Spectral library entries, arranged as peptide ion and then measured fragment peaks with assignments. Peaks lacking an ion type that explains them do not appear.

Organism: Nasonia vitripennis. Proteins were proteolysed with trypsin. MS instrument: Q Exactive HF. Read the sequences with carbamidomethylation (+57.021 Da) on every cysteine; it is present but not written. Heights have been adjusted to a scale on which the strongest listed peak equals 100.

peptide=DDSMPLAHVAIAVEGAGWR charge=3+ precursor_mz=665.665
175.119 52 y1
203.066 20 a2
231.061 49 b2
282.179 15 internal PLA
284.195 23 internal VAI
300.082 55 b3-H2O
318.092 64 b3
418.216 22 y3
419.241 26 internal PLAH
546.278 100 y5
589.341 22 internal PLAHVA
675.320 88 y6
773.928 38 y15(2+)
845.427 44 y8
958.506 29 y9
1029.544 72 y10
1037.467 40 b10
1128.612 28 y11
1221.598 16 b12
Estimated confidence: 0.99

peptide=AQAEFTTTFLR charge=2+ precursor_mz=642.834
101.071 9 Q immonium
102.056 13 E immonium
120.081 49 F immonium
172.108 6 a2
175.119 58 y1
183.076 43 b2-NH3
200.103 91 b2
201.087 8 internal AE
271.140 32 b3
271.176 8 y2-NH3
400.183 7 b4
536.319 10 y4
637.367 21 y5
738.416 35 y6
885.482 60 y7
1014.525 40 y8
1085.562 100 y9
Estimated confidence: 0.99

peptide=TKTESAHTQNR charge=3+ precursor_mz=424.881
110.072 14 H immonium
175.120 15 y1
203.102 17 internal TE-CO
230.150 18 b2
231.098 15 internal TE
328.168 16 y5(2+)
407.201 35 y7(2+)
417.221 11 y3
513.242 32 y9-H2O(2+)
518.270 54 y4
522.248 100 y9(2+)
655.329 15 y5
813.397 28 y7
Estimated confidence: 0.99

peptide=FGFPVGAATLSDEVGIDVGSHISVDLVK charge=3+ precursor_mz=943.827
197.128 53 internal PV
201.123 27 internal LS
205.097 39 b2
215.139 28 internal TL
228.133 30 internal VGA
246.181 23 y2
254.149 33 internal PVG
325.187 45 internal PVGA
352.164 28 b3
359.265 31 y3
396.224 47 internal PVGAA
474.290 23 y4
577.333 30 y11(2+)
660.397 43 y6
773.472 25 y7
826.770 51 y25(3+)
891.464 29 y17(2+)
926.469 30 y18-NH3(2+)
934.979 59 y18(2+)
991.521 32 y19(2+)
997.558 29 y9
1042.053 36 y20(2+)
1054.590 88 y10
1077.572 36 y21(2+)
1141.601 86 y23(2+)
1153.648 51 y11
1239.665 51 y25(2+)
1268.683 83 y12
1438.790 100 y14
1868.942 27 y18
Estimated confidence: 0.99